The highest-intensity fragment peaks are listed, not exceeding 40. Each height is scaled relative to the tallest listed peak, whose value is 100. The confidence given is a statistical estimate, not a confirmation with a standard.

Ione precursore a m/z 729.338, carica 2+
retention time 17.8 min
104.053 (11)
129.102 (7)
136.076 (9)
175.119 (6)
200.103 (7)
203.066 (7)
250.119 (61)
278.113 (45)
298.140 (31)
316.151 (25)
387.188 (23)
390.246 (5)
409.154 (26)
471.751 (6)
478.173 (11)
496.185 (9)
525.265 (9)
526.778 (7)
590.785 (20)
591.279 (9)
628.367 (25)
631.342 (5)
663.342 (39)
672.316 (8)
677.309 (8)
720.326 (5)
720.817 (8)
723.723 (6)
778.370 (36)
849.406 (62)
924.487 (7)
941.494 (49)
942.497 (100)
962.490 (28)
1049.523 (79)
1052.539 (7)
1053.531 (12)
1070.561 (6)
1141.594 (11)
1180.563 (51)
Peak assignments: 175.119 (y(1) +R), 390.246 (y(3) +KS), 663.342 (y(6) +GSE), 778.370 (y(7) +D), 849.406 (y(8) +A), 962.490 (y(9) +L), 1049.523 (y(10) +S), 525.265 (y(10)²⁺), 1180.563 (y(11) +M), 590.785 (y(11)²⁺), 672.316 (y(12)²⁺ +Y), 278.113 (b(2) +NY), 409.154 (b(3) +M), 496.185 (b(4) +S), 478.173 (b(4)-H2O), 250.119 (a(2)), 104.053 (immonium M), 136.076 (immonium Y)
First choice: NYMSLADGSEKSR
Confidence: 99%
Matched intensity: 58%; Backbone bonds with an ion: 9 of 12; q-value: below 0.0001
Probable second peptide in the scan: DSIAQPDTPPSSIK/2 at m/z 728.37, with 203.066 (b(2)), 316.151 (b(3)), 387.188 (b(4)), 628.367 (y(6)), 941.494 (y(9))

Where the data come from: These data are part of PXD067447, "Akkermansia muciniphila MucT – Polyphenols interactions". Species of origin: Akkermansia muciniphila ATCC BAA-835. Conditions of this sample: strain: MucT (ATCC BAA-835); material: cells; medium: basal medium; treatment: vehicle control; time: 12 h. The enzyme used for digestion was trypsin. The mass spectrometer used was Orbitrap Exploris 480, with HCD as the fragmentation method.